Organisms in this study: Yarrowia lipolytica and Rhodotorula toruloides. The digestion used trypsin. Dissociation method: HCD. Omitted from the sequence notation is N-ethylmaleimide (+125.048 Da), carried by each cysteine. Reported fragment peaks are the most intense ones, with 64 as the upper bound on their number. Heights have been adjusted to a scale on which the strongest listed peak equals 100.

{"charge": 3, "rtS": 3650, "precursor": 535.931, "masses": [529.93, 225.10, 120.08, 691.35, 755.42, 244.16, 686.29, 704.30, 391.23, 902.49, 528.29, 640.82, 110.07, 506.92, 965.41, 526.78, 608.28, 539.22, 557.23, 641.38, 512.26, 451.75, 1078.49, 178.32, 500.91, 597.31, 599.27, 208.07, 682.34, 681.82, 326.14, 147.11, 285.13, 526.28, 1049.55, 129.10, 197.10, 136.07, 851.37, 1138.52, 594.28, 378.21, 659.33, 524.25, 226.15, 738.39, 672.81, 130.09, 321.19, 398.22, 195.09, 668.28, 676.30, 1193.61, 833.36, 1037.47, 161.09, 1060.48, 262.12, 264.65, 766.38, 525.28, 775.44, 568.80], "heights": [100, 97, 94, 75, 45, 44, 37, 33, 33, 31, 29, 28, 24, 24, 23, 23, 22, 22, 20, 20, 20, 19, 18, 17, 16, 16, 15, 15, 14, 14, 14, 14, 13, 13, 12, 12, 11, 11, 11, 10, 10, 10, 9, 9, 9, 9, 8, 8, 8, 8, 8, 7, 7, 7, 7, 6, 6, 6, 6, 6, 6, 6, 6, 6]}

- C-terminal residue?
  Lysine, symbol K.

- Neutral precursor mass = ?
  Neutral mass: 1604.771 Da; formula: (m/z − 1.00728) × 3.

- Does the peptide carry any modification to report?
  No, there is none to report.

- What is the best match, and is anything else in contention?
  SHTSGSFFNLHFPK, confident, 99%

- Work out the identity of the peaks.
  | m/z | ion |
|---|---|
| 110.07 | imm H |
| 120.08 | imm F |
| 129.10 | y1-H2O |
| 130.09 | y1-NH3 |
| 147.11 | y1 |
| 197.10 | a2 |
| 225.10 | b2 |
| 226.15 | y2-H2O |
| 244.16 | y2 |
| 262.12 | FN internal |
| 264.65 | y4 2+ |
| 285.13 | HF internal |
| 321.19 | y5 2+ |
| 326.14 | b3 |
| 378.21 | y6 2+ |
| 391.23 | y3 |
| 398.22 | LHF internal |
| 451.75 | y7 2+ |
| 506.92 | y13 3+ |
| 512.26 | FNLH internal |
| 525.28 | y8 2+ |
| 528.29 | y4 |
| 529.93 | precursor-H2O 3+ |
| 539.22 | b6-H2O |
| 557.23 | b6 |
| 568.80 | y9 2+ |
| 597.31 | y10 2+ |
| 599.27 | b11-H2O 2+ |
| 608.28 | b11 2+ |
| 640.82 | y11 2+ |
| 641.38 | y5 |
| 672.81 | b12-H2O 2+ |
| 676.30 | a7 |
| 681.82 | b12 2+ |
| 682.34 | y12-H2O 2+ |
| 686.29 | b7-H2O |
| 691.35 | y12 2+ |
| 704.30 | b7 |
| 738.39 | y6-NH3 |
| 755.42 | y6 |
| 833.36 | b8-H2O |
| 851.37 | b8 |
| 902.49 | y7 |
| 965.41 | b9 |
| 1049.55 | y8 |
| 1060.48 | b10-H2O |
| 1078.49 | b10 |
| 1193.61 | y10 |